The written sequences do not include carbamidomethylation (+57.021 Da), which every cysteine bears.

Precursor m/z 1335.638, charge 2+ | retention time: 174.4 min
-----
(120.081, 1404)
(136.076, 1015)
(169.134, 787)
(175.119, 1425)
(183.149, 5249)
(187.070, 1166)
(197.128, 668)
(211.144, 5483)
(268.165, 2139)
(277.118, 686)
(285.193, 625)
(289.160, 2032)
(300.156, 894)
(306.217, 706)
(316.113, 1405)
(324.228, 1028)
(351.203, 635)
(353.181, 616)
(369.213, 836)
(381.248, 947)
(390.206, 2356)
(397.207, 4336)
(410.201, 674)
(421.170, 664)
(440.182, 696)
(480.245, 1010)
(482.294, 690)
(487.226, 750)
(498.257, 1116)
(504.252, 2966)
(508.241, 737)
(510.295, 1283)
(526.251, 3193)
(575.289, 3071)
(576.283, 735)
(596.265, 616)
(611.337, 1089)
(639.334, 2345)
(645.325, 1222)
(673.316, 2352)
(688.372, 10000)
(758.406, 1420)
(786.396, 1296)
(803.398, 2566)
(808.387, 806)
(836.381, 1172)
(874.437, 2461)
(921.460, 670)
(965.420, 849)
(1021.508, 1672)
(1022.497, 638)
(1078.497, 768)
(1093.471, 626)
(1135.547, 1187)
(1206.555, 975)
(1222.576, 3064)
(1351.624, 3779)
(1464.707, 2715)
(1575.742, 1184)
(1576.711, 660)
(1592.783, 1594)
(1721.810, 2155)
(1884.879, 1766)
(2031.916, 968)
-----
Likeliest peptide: LPLGEEFYEQIESNFADLANTGGR - 99%
Modifications: none | Bond coverage: 21 of 23 | Protein: Probable cytosol aminopeptidase (pepA, B4F2N1) | Protein positions: 419-442 | Taxon: Proteus mirabilis | Measured neutral mass: 2669.261 Da | Stretches of unproven order: L1-P2
Explained peaks: 120.08 (immonium F); 136.08 (immonium Y); 175.12 (y1); 183.15 (a2); 187.07 (internal GE); 211.14 (b2); 268.17 (internal PLG); 277.12 (internal EF); 289.16 (y3); 300.16 (internal LGE); 306.22 (b3-H2O); 316.11 (internal GEE); 324.23 (b3); 381.25 (b4); 390.21 (y4); 397.21 (internal PLGE); 421.17 (internal YEQ); 440.18 (internal EFY); 482.29 (a5); 487.23 (y5-NH3); 504.25 (y5); 510.30 (b5); 526.25 (internal PLGEE); 575.29 (y6); 611.34 (a6); 639.33 (b6); 673.32 (internal PLGEEF); 688.37 (y7); 758.41 (a7); 786.40 (b7); 803.40 (y8); 874.44 (y9); 1021.51 (y10); 1078.50 (b9); 1135.55 (y11); 1206.56 (b10); 1222.58 (y12); 1351.62 (y13); 1464.71 (y14); 1575.74 (y15-NH3); 1592.78 (y15); 1721.81 (y16); 1884.88 (y17); 2031.92 (y18)

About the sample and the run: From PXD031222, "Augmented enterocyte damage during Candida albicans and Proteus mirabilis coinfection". The study covers Candida albicans and Proteus mirabilis HI4320. Recorded for this sample: strain: HI4320; medium: KBM cell culture medium; treatment: none (unconditioned medium); time: 5 h. Protein cleavage by trypsin. MS used: Q Exactive HF.